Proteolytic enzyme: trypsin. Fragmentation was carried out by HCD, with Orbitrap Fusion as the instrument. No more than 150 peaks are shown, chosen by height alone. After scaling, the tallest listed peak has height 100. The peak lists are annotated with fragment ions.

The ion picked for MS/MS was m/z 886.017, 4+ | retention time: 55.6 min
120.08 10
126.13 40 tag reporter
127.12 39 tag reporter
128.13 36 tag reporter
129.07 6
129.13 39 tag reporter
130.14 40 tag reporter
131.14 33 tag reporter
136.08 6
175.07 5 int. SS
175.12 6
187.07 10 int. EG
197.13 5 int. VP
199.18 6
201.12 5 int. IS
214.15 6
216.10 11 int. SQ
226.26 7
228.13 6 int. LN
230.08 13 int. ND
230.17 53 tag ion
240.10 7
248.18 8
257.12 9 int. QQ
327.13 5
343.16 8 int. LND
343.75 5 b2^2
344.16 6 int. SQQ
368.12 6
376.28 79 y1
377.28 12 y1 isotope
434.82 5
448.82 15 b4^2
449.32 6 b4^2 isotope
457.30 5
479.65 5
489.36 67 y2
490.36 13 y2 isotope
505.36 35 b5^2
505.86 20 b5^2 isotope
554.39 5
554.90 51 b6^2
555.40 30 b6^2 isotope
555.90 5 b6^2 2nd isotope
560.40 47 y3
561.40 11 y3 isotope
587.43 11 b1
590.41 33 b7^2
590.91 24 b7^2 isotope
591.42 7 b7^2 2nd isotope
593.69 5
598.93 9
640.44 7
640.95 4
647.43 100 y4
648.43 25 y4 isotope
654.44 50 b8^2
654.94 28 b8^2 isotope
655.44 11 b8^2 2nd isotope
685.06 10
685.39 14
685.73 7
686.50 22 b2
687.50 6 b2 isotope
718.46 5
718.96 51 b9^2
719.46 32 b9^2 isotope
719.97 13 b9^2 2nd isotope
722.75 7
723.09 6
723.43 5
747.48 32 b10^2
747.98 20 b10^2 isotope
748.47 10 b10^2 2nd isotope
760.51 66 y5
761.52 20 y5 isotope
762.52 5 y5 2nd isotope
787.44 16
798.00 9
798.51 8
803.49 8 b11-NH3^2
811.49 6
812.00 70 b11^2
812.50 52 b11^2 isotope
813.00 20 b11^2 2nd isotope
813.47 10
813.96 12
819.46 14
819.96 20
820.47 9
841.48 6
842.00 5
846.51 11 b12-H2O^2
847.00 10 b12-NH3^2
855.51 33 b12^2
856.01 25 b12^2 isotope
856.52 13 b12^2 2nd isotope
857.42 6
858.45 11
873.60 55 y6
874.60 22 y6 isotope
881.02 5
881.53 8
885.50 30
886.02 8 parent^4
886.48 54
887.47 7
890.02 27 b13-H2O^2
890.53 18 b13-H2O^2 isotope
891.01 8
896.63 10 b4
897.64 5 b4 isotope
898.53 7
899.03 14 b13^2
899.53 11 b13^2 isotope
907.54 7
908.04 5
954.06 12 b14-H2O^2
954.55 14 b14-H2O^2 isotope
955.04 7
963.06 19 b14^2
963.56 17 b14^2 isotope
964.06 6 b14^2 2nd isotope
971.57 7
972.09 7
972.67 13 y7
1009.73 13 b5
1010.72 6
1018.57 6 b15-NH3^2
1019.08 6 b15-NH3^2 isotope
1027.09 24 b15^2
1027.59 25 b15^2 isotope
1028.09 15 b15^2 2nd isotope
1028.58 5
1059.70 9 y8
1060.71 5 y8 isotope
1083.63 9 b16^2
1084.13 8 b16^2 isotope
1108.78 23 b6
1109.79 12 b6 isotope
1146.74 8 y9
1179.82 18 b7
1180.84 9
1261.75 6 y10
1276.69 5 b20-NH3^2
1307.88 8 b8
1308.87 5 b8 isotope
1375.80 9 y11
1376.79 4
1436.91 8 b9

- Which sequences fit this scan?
  (tmt)-K(tmt)VPILVAQEGESSQQLNDSSVIISALK(tmt) - 0.99

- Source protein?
  Prostaglandin E synthase 2 (PTGES2, Q9H7Z7), residues 147 to 173.

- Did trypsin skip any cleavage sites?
  Missed cleavage count: 1; located after K1.

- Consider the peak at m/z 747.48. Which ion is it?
  The ion observed at m/z 747.48 is b10^2. It represents the first 10 residues (KVPILVAQEG), charge 2+.

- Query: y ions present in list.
  y1, y2, y3, y4, y5, y6, y7, y8, y9, y10 and y11.